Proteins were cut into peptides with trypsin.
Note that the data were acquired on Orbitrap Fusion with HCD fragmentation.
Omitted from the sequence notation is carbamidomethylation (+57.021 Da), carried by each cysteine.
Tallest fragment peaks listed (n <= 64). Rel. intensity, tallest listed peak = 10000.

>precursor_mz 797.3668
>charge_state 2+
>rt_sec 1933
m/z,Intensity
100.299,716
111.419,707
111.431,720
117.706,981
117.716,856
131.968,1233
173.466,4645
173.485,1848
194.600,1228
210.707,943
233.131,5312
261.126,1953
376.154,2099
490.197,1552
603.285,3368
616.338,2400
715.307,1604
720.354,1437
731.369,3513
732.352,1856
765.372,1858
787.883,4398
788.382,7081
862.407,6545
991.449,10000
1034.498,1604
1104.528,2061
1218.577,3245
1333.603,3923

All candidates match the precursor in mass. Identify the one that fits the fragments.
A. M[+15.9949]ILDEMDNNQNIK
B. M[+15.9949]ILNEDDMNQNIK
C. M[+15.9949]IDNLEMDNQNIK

(C)

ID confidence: 99%
Annotation: a2 233.131, b2 261.126, b3 376.154, b4 490.197, b5 603.285, y5 616.338, b6-NH3 715.307, y6 731.369, y7 862.407, y8 991.449, y9 1104.528, y10 1218.577, y11 1333.603